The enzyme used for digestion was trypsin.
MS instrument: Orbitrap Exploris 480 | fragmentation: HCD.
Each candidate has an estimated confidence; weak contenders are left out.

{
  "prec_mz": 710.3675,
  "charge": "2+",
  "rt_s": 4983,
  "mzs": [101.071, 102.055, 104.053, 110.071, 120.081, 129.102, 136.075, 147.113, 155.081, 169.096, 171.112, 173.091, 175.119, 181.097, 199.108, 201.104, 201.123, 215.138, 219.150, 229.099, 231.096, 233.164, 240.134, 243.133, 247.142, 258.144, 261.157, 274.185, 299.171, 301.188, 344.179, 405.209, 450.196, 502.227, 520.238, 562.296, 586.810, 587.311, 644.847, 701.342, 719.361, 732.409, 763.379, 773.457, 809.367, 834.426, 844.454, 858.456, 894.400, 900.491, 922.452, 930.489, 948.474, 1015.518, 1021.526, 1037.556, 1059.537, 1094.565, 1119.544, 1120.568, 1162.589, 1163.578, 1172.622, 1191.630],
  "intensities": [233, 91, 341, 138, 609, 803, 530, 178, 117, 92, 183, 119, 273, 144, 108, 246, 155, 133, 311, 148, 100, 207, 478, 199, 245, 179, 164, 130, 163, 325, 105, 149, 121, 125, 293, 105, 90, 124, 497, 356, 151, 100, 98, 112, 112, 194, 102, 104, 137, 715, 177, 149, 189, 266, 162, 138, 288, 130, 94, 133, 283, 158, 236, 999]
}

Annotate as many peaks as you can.
129.102 [y1-H2O], 900.491 [y9], 120.081 [imm F], 240.134 [b2-H2O], 301.188 [y3], 520.238 [b4], 1162.589 [y11], 1015.518 [y10], 258.144 [b2], 147.113 [y1], 405.209 [b3], 502.227 [b4-H2O], 562.296 [y5], 732.409 [y7], 1119.544 [b10], 102.055 [a1]

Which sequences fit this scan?
EKFDPAGIFNPGK (99%)

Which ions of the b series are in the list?
b2, b3, b4 and b10.